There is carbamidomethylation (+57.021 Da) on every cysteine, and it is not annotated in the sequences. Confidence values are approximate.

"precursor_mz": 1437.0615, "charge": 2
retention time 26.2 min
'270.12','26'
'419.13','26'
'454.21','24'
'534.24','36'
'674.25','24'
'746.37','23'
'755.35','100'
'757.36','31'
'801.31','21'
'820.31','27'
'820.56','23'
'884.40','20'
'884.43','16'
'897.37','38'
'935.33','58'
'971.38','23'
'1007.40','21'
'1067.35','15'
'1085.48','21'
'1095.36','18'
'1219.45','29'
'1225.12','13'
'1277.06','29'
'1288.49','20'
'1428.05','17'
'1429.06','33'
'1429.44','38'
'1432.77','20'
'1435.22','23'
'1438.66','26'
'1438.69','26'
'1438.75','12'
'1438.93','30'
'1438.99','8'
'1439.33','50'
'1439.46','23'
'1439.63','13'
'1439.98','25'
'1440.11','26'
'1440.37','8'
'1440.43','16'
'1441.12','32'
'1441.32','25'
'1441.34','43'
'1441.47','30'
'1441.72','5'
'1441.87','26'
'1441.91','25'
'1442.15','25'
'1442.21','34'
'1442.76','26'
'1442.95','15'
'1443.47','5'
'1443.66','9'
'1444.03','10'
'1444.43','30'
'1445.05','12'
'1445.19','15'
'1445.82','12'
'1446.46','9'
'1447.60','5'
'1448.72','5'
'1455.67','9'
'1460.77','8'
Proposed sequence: GKDTCEEDCPGSTMGYMAQSTQYEK
Certainty: low
Observed mass: 2872.108 Da
Labelled peaks: 755.35 is y6; 1085.48 is y9; 820.31 is b7; 935.33 is b8; 1095.36 is b9; 674.25 is b6-17; 1428.05 is prec-18^2

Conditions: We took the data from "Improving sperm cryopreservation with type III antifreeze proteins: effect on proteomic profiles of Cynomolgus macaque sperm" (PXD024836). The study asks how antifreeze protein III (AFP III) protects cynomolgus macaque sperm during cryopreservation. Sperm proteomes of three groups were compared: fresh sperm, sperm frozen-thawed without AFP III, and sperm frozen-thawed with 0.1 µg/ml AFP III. Sample conditions: organism: Macaca fascicularis; material: sperm. Protein cleavage by trypsin. Measurements were performed with timsTOF Pro as the instrument.